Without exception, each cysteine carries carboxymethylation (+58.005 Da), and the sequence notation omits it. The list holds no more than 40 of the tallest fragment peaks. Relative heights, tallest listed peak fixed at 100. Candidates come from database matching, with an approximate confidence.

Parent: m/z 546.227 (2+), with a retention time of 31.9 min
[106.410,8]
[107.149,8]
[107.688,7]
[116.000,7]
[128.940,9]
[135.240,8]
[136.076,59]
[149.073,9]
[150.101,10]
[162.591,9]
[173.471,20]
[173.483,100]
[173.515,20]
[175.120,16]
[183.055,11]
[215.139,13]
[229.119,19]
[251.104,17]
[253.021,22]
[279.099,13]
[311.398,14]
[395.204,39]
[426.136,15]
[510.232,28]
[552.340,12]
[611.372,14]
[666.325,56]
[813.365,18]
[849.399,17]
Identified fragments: imm(Y) = 136.076; y1 = 175.120; a2 = 251.104; b2 = 279.099; y3 = 395.204; b3 = 426.136; y4 = 510.232; y6 = 666.325; y7 = 813.365
What it could be:
1) YDM(+15.99)GVDGYR (0.99)
Molecular formula: C46H66N12O17S; Monoisotopic mass: 1090.4390 Da; Bond coverage: 5 of 8; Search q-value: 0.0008; Protein match: YBX1 (MEDL_41175, A0A8S3TBN4); Protein's organism: Mytilus edulis; Observed mass: 1090.439 Da

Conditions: The sample was taken from Mytilus edulis. Gel bands reduced with DTT, alkylated with iodoacetic acid, trypsin digested; nano-LC on Acclaim PepMap C18, 3 h 2-35% acetonitrile gradient; Orbitrap Fusion, MS1 120,000 resolution, HCD MS2 at top speed. The digestion used trypsin. Mass spectrometer: Orbitrap Fusion.